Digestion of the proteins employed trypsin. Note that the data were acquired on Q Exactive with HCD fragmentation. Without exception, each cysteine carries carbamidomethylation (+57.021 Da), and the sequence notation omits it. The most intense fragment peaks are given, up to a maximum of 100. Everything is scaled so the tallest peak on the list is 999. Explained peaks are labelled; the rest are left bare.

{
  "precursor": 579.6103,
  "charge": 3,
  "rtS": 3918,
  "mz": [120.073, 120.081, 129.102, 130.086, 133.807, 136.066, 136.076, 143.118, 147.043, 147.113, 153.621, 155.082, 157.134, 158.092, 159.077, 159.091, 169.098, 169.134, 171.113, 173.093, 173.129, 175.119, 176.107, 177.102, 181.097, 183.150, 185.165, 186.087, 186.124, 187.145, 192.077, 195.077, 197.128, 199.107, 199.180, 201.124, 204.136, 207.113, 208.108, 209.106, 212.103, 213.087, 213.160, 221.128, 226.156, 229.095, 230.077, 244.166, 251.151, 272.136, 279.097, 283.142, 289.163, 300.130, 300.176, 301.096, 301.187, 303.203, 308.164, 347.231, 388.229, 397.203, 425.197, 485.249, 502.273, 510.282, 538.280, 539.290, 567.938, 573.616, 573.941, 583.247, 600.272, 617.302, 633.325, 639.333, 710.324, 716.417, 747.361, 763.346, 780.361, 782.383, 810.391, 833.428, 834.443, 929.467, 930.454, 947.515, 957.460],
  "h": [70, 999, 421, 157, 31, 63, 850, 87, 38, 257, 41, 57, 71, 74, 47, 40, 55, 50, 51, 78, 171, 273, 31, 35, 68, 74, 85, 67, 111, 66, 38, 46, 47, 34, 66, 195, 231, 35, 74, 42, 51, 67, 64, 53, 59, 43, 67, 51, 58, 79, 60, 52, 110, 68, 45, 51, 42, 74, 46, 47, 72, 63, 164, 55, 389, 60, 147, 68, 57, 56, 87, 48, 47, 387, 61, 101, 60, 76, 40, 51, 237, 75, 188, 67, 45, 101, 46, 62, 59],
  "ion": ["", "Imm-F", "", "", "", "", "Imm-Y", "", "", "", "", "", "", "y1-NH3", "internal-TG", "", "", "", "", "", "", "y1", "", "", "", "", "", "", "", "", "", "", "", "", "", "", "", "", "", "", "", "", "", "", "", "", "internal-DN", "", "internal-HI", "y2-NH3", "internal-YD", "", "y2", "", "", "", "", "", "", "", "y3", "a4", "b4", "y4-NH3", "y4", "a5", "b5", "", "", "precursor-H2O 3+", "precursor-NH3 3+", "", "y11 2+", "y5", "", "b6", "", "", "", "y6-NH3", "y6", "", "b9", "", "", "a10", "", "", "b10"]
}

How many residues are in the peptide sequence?
16 residues in total.

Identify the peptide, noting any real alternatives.
1. GMVHITGGGFYDNVNR [99%]

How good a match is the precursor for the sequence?
Since the calculated m/z is 579.6106, the error works out to -0.6 ppm.

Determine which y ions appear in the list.
y1, y2, y3, y4, y5, y6 and y11.